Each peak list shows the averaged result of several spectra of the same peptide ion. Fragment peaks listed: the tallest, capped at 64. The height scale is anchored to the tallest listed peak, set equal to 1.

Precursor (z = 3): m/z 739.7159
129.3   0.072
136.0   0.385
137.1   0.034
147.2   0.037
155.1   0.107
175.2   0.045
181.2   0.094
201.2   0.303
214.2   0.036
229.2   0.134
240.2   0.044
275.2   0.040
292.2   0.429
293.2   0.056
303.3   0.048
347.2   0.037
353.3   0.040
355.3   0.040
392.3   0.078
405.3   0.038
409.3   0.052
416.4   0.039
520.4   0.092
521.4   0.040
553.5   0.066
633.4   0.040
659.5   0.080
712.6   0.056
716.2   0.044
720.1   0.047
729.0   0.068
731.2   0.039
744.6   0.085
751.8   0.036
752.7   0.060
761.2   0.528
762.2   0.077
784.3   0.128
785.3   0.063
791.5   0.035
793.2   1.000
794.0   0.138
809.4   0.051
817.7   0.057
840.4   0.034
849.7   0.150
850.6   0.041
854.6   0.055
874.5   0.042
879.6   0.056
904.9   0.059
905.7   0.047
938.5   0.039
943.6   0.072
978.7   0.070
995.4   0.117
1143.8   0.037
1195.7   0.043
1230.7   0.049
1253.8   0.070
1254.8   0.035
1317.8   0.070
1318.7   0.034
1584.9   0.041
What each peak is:
ion	m/z
immonium Y	136.0
y(1)	147.2
a(2)	201.2
b(2)	229.2
y(2)	303.3
b(3)	392.3
y(3)	416.4
b(4)	520.4
b(4) 13C	521.4
y(4)	553.5
b(5)	633.4
y(11)++	659.5
y(12)++	716.2
y(13)++	744.6
y(14)-H2O++	784.3
y(14)++	793.2
y(15)++	849.7
y(7)	943.6
y(17)++	995.4
y(9)	1143.8
y(10)	1230.7
y(11)	1317.8
y(11) 13C	1318.7
y(14)	1584.9
Putative peptide: DIYQIPGISSTVNM[Oxidation]EHIRK
Confidence in the match: confident
Alternative assignments: -
Elemental formula: C96H157N27O31S
Explained intensity: 51%
Cleavages seen: 14 of 18
Stretches of unproven order: D1-I2, T11-V12, N13-E15

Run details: The sample under study is from Zea mays. Ion dissociation was performed by HCD. Expect fragment mass errors of up to 0.5 m/z.